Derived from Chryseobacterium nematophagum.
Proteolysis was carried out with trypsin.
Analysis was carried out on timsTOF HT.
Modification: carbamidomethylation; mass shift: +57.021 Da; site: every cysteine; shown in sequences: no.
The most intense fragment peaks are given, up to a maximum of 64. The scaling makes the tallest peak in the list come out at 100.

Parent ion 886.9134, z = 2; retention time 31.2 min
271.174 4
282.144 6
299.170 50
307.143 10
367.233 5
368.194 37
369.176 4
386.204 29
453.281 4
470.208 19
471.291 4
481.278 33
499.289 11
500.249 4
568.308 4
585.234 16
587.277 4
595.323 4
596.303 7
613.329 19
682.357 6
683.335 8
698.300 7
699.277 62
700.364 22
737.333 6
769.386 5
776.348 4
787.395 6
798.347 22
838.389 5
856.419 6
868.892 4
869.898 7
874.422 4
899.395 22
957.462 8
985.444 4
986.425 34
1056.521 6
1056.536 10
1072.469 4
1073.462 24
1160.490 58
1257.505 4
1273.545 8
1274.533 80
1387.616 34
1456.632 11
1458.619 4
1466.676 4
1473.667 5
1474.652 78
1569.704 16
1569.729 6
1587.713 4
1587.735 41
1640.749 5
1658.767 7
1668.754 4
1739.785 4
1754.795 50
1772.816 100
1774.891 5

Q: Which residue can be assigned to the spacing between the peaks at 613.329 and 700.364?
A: The residue matching the gap of 87.035 is serine (S), residue mass 87.032.

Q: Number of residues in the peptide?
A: Residue count: 16.

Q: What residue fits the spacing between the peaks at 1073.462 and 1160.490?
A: The spacing comes out at 87.028. That corresponds to serine (S), residue mass 87.032.

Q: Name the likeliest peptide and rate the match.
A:
- NAISLNSSSTVNN[Deamidated]YCK (prob. 95%)

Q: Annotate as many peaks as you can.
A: 307.14: y2, 470.21: y3, 585.23: y4, 699.28: y5, 798.35: y6, 899.40: y7, 986.43: y8, 1073.46: y9, 1160.49: y10, 1274.53: y11, 1387.62: y12, 1474.65: y13, 1587.74: y14, 1658.77: y15, 299.17: b3, 386.20: b4, 499.29: b5, 613.33: b6, 700.36: b7, 787.40: b8, 874.42: b9, 1466.68: b14, 1257.51: y11-NH3, 1456.63: y13-H2O, 1569.73: y14-H2O, 1640.75: y15-H2O, 282.14: b3-NH3, 368.19: b4-H2O, 369.18: b4-NH3, 481.28: b5-H2O, 595.32: b6-H2O, 596.30: b6-NH3, 682.36: b7-H2O, 683.34: b7-NH3, 769.39: b8-H2O, 856.42: b9-H2O, 957.46: b10-H2O, 1056.54: b11-H2O, 271.17: a3, 471.29: a5, 1772.82: parent

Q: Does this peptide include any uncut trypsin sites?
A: None present.

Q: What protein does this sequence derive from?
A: Uncharacterized protein (D1631_05000, A0A3M7TE44), residues 252 to 267; it is shared, with other genes numbering 1.

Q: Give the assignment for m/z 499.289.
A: m/z 499.289, ion b5, the first 5 residues (NAISL), charge 1+.

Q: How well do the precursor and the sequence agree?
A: Error +4.3 ppm vs. calculated m/z 886.9096.